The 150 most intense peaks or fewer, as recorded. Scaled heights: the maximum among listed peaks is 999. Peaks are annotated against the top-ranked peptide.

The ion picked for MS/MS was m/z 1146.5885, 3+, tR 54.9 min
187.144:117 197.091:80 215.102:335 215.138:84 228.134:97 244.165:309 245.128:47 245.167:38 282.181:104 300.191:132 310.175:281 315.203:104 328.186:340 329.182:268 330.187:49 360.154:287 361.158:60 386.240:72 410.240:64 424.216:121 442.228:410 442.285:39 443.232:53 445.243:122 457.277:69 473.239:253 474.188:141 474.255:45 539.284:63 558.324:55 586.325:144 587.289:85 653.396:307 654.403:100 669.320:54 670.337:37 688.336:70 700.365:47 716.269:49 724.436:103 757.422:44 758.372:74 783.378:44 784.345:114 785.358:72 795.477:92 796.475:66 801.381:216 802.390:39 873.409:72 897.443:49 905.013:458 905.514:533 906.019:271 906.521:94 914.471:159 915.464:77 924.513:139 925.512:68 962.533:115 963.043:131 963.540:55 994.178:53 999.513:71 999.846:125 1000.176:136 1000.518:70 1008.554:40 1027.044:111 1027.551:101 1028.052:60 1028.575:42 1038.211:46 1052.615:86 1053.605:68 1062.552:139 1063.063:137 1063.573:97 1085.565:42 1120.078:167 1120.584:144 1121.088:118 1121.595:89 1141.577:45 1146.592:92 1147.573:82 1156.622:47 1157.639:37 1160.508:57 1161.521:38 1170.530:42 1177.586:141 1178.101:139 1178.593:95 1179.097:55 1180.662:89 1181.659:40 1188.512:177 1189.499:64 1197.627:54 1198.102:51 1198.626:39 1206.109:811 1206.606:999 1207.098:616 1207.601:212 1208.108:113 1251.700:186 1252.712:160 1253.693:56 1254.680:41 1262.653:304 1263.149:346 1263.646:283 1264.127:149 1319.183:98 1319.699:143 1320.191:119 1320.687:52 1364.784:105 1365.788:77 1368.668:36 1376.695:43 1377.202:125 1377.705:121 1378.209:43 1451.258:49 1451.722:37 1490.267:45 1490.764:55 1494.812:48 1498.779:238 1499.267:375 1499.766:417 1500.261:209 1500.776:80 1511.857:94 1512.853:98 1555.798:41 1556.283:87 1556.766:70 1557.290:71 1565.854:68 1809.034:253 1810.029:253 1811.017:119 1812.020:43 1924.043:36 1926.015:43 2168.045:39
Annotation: y2 = 244.17; y3 = 315.20; y4 = 386.24; y5 = 457.28; y7 = 653.40; y8 = 724.44; y9 = 795.48; y10 = 924.51; y11 = 1052.62; y12 = 1180.66; y13 = 1251.70; y14 = 1364.78; y15 = 1511.86; y18 = 1809.03; y18^2+ = 905.01; y19 = 1924.04; y19^2+ = 962.53; y20^2+ = 1027.04; y21^2+ = 1062.55; y22^2+ = 1120.08; y23^2+ = 1177.59; y24^2+ = 1206.11; y25^2+ = 1262.65; y26^2+ = 1319.18; y27^2+ = 1376.70; y29^2+ = 1498.78; y30^2+ = 1555.80; b2 = 215.10; b3 = 328.19; b4 = 442.23; b5 = 539.28; b7 = 801.38; b8 = 914.47; y15-NH3 = 1494.81; y29-NH3^2+ = 1490.27; b2-H2O = 197.09; b3-H2O = 310.18; b4-H2O = 424.22; b6-NH3 = 669.32; b7-H2O = 783.38; b7-NH3 = 784.35; b8-NH3 = 897.44; a3 = 300.19; precursor^3+ = 1146.59; int TL-CO = 187.14; int TL = 215.14; int LN = 228.13; int PF = 245.13; int TLN = 329.18; int PFD = 360.15; int PVAAA = 410.24; int PSLF = 445.24; int PFDL = 473.24; int PSLFI = 558.32; int PFDLL = 586.33; y2 13C = 245.17; int TLN 13C = 330.19; int PFD 13C = 361.16; b4 13C = 443.23; y7 13C = 654.40; y9 13C = 796.48; b7 13C = 802.39; y18^2+ 13C = 905.51; y18^2+ 13C2 = 906.02; y18^2+ 13C3 = 906.52; y10 13C = 925.51; y19^2+ 13C = 963.04; y19^2+ 13C2 = 963.54; y20^2+ 13C = 1027.55; y20^2+ 13C2 = 1028.05; y21^2+ 13C = 1063.06; y21^2+ 13C2 = 1063.57; y22^2+ 13C = 1120.58; y22^2+ 13C2 = 1121.09; y22^2+ 13C3 = 1121.60; y12 13C = 1181.66; y24^2+ 13C = 1206.61; y24^2+ 13C2 = 1207.10; y24^2+ 13C3 = 1207.60; y13 13C = 1252.71; y25^2+ 13C = 1263.15; y25^2+ 13C2 = 1263.65; y14 13C = 1365.79; y27^2+ 13C = 1377.20; y27^2+ 13C2 = 1377.71; y27^2+ 13C3 = 1378.21; y29-NH3^2+ 13C = 1490.76; y15 13C = 1512.85; y18 13C = 1810.03; y18 13C2 = 1811.02; y18 13C3 = 1812.02
Peptide: [Acetyl]-ATLNPFDLLGDDAEDPSLFIAQKEAAPVAAAPK (prob. 0.99)
PTMs: acetylation on the N-terminus; Chemical formula: C155H241N37O51; Theoretical neutral mass: 3436.7402 Da; Bond coverage: 27 of 32; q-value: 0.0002; Neutral mass: 3436.744 Da; Residues the ladder does not order: A1-T2, P16-L18, P27-V28, P32-K33

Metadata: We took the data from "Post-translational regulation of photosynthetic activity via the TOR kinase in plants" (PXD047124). The biological source of the sample is Nicotiana benthamiana. The study asks how TOR kinase regulates the chloroplast ppGpp synthase RSH3. Proteomic runs in Nicotiana benthamiana leaves test proximity labelling of proteins by TurboID-LST8 against a TurboID-YFP control (with or without co-expressed RSH3-GFP, 30 min or 2 h biotin). They also map phosphosites on immunoprecipitated RSH3 N-terminal region-GFP after TOR inhibition with AZD-8055 or a mock control. Recorded for this sample: material: leaf. The sample was digested using trypsin. MS instrument: Q Exactive | fragmentation: HCD.